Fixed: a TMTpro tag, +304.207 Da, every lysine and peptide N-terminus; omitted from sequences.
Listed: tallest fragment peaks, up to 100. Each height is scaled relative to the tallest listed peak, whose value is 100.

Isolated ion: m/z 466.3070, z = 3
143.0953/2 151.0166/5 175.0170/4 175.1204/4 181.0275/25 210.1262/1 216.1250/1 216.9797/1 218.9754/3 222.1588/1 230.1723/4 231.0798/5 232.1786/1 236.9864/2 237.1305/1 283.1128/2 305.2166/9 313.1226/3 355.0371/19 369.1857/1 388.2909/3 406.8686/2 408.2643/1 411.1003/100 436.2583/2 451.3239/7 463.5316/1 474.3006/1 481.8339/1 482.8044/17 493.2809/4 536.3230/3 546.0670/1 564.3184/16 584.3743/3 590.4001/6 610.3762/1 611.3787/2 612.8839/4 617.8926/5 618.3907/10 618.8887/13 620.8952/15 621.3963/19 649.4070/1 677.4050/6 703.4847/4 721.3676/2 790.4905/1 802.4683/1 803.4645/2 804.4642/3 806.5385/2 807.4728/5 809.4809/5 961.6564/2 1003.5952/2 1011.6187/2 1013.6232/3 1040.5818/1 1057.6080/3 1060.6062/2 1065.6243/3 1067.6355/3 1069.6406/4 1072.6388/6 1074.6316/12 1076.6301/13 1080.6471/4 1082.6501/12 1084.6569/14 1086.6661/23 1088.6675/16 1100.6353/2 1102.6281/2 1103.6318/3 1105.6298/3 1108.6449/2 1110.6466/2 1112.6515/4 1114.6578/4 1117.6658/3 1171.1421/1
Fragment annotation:
whole tag	305.22
a1+	408.26
b1+	436.26
y1+	451.32
b2+	493.28
a3+	536.32
b3+	564.32
y2-NH3+	590.40
a4+	649.41
b4+	677.41
y3-NH3+	703.48
b5+	790.49
y6+	961.66
Assignment: MGAILRK
ID confidence: 0.90
Modifications: only the fixed ones | Precursor mass error: +7.9 ppm | Protein: Ornithine aminotransferase, mitochondrial (Oat, P29758) | Location: 352-358 | Species: Mus musculus | Order not shown by the fragments: none

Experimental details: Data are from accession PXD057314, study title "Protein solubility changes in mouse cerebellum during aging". Organism(s): Mus musculus. Experimental condition: run type: fraction series; material: cerebellum; fraction: 42. For digestion, trypsin was used. MS/MS on Orbitrap Exploris 480, fragmentation by HCD.